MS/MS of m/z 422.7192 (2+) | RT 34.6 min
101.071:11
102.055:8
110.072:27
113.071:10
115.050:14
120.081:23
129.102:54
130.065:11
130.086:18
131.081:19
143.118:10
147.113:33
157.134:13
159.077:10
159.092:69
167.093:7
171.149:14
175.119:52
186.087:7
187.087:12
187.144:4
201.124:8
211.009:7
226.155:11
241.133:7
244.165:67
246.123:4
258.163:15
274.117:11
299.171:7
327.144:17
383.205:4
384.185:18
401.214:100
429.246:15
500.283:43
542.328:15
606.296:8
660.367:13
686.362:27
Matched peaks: [(175.119, "y_1 +R"), (401.214, "y_3 +PE"), (500.283, "y_4 +V"), (686.362, "y_5 +W"), (159.077, "b_2 +AS"), (383.205, "y_3-H2O"), (384.185, "y_3-NH3"), (327.144, "b_3-H2O"), (131.081, "a_2"), (246.123, "internal-SW-CO"), (274.117, "internal-SW"), (102.055, "E immonium"), (159.092, "W immonium")]
Suggested sequence: ASWVPER (strong)
Calculated monoisotopic mass: 843.4239 Da
Error: -0.1 ppm
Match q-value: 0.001
Stretches of unproven order: A1-S2, P5-E6

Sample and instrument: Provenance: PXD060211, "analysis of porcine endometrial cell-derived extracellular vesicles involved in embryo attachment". Organism: Sus scrofa domesticus. Conditions of this sample: strain: primary endometrial cells; material: extracellular vesicles from cell culture medium; medium: DMEM without fetal bovine serum. Proteolytic enzyme: trypsin. MS used: Q Exactive.